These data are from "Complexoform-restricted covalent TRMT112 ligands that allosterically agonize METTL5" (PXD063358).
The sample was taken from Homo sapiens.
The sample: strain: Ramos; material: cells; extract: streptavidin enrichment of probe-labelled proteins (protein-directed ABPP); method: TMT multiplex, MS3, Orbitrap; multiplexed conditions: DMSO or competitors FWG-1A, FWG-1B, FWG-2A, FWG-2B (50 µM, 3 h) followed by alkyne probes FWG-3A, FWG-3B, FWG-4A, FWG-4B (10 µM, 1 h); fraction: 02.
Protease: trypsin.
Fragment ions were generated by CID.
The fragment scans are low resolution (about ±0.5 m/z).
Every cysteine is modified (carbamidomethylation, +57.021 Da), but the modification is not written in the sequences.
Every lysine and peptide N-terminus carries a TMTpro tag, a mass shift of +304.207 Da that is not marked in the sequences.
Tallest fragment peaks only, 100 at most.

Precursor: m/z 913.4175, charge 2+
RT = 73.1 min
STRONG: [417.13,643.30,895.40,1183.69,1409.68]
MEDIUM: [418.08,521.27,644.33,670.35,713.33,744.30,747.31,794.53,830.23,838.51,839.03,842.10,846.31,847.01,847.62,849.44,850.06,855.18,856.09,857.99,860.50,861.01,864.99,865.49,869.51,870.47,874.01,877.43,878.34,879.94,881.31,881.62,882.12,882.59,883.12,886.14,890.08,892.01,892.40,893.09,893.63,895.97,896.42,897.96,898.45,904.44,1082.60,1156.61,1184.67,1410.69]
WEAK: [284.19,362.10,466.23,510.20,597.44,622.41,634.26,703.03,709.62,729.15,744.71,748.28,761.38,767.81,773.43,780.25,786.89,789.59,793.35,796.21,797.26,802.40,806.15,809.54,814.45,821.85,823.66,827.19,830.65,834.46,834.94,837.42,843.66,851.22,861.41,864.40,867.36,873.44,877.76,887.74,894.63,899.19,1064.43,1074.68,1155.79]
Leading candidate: YTTPEDATPEPGED
Chance of being right: 55%
Observed mass: 1824.820 Da
Peak labels: 1183.69 b8 | 643.30 y6 | 1409.68 b10 | 417.13 y4 | 1184.67 b8 M+1 | 1082.60 b7 | 1410.69 b10 M+1 | 744.30 y7 | 670.35 b3 | 904.44 prec-H2O^2 | 1156.61 y11 | 644.33 y6 M+1 | 418.08 y4 M+1 | 1064.43 b7-H2O | 797.26 y8-H2O